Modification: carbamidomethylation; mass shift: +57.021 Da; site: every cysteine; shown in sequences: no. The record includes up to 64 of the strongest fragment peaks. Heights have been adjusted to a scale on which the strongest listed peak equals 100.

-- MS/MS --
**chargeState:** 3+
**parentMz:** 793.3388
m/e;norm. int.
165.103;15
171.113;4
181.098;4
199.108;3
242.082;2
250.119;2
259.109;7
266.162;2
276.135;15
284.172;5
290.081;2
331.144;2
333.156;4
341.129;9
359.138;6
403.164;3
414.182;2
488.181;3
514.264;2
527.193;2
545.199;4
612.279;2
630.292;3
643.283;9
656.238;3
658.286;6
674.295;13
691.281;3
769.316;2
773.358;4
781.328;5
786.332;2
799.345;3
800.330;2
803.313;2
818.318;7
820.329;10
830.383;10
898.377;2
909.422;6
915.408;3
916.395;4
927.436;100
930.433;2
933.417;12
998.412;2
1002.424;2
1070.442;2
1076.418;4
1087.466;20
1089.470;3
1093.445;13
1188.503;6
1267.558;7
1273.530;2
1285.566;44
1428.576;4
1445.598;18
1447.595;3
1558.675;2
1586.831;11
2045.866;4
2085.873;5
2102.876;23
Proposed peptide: FQGPTCEICPTCPGVCTEHK
Estimated probability: 0.99
Chemical formula: C98H152N28O33S4
Monoisotopic mass: 2376.9959 Da
Precursor error: -0.6 ppm
Matched intensity: 83%
Bonds covered: 14 of 19
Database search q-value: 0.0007
Precursor neutral mass: 2376.995 Da
Peak labels: 171.113 -> PT-CO internal, 181.098 -> PT-H2O internal, 199.108 -> PT internal, 259.109 -> b2-NH3, 266.162 -> y2-H2O, 276.135 -> b2, 284.172 -> y2, 290.081 -> CE internal, 333.156 -> b3, 341.129 -> PTC-H2O internal, 359.138 -> PTC internal, 403.164 -> CEI internal, 414.182 -> CPGV internal, 488.181 -> PTCE internal, 514.264 -> y4, 612.279 -> PTCPGV internal, 643.283 -> y11^2, 674.295 -> y5, 691.281 -> b6, 773.358 -> y6, 803.313 -> b7-NH3, 820.329 -> b7, 830.383 -> y7, 909.422 -> y8-H2O, 915.408 -> b8-H2O, 916.395 -> b8-NH3, 927.436 -> y8, 933.417 -> b8, 1070.442 -> y9-NH3, 1076.418 -> b9-NH3, 1087.466 -> y9, 1093.445 -> b9, 1188.503 -> y10, 1267.558 -> y11-H2O, 1273.530 -> b11-H2O, 1285.566 -> y11, 1428.576 -> y12-NH3, 1445.598 -> y12, 1558.675 -> y13, 2045.866 -> y17, 2085.873 -> y18-NH3, 2102.876 -> y18

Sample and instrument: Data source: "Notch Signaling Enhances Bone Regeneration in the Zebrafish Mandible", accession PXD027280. Sampled organism(s): Danio rerio. The sample: material: regenerating mandible tissue. Digestion protease: trypsin. MS used: Q Exactive HF. Note that fragments of known charge are reported as if singly charged.